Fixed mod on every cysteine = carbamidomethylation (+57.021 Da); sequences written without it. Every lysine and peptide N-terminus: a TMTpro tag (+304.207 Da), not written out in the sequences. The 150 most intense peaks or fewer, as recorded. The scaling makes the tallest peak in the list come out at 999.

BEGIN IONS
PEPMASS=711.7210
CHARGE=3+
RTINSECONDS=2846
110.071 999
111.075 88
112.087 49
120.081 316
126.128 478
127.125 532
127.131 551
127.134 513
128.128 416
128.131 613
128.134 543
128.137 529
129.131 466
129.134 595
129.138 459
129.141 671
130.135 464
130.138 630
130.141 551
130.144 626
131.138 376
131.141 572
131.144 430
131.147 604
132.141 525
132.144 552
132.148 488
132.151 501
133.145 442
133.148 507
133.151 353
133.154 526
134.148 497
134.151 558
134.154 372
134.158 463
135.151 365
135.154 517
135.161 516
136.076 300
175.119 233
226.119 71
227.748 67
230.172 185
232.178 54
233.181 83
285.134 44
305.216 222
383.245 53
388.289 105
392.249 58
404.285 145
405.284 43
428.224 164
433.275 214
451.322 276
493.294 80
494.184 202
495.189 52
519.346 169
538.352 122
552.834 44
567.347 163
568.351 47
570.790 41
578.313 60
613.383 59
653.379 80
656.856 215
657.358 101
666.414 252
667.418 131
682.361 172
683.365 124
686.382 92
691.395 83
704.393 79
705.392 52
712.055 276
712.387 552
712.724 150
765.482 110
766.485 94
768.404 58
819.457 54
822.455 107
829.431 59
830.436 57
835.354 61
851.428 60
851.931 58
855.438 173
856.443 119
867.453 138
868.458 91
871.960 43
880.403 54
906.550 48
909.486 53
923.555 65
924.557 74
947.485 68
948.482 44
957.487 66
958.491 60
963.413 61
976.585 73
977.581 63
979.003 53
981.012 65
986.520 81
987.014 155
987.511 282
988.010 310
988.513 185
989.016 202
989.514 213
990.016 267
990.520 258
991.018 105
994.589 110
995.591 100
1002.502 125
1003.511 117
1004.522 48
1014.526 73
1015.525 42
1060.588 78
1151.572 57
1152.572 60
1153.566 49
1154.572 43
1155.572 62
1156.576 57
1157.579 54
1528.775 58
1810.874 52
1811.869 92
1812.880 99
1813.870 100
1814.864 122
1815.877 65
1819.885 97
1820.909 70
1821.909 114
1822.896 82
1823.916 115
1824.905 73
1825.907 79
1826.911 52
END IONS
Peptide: VYVVGTAHFSDDSK, probability 99%
Mods: only the fixed ones | Formula: C84[13C]14H151N19[15N]4O29 | Calculated monoisotopic mass: 2132.1399 Da | Share of listed intensity explained: 71% | Bond coverage: 12 of 13 | Protein match: TraB domain-containing protein (TRABD, Q9H4I3) | Position in protein: 75-88 | Neutral mass: 2132.141 Da | Residues whose order the peaks leave open: G5-T6
Annotated peaks: 110.071 (Imm-H); 111.075 (Imm-H 13C); 120.081 (Imm-F); 126.128 (tag reporter); 127.125 (tag reporter); 127.131 (tag reporter); 127.134 (tag reporter); 128.128 (tag reporter); 128.131 (tag reporter); 128.134 (tag reporter); 128.137 (tag reporter); 129.131 (tag reporter); 129.134 (tag reporter); 129.138 (tag reporter); 129.141 (tag reporter); 130.135 (tag reporter); 130.138 (tag reporter); 130.141 (tag reporter); 130.144 (tag reporter); 131.138 (tag reporter); 131.141 (tag reporter); 131.144 (tag reporter); 131.147 (tag reporter); 132.141 (tag reporter); 132.144 (tag reporter); 132.148 (tag reporter); 132.151 (tag reporter); 133.145 (tag reporter); 133.148 (tag reporter); 133.151 (tag reporter); 133.154 (tag reporter); 134.148 (tag reporter); 134.151 (tag reporter); 134.154 (tag reporter); 134.158 (tag reporter); 135.151 (tag reporter); 135.154 (tag reporter); 135.161 (tag reporter); 136.076 (Imm-Y); 305.216 (tag ion); 404.285 (b1); 405.284 (b1 13C); 428.224 (y5^2); 451.322 (y1); 538.352 (y2); 567.347 (b2); 568.351 (b2 13C); 653.379 (y3); 666.414 (b3); 667.418 (b3 13C); 765.482 (b4); 766.485 (b4 13C); 768.404 (y4); 855.438 (y5); 856.443 (y5 13C); 923.555 (b6); 924.557 (b6 13C); 976.585 (b7-H2O); 977.581 (b7-H2O 13C); 994.589 (b7); 995.591 (b7 13C); 1002.502 (y6); 1003.511 (y6 13C); 1004.522 (y6 13C2)

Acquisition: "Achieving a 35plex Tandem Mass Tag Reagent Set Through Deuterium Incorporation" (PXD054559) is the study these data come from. Sample from Homo sapiens. Sample details: material: cells. The sample was digested using trypsin. Fragmentation was carried out by HCD.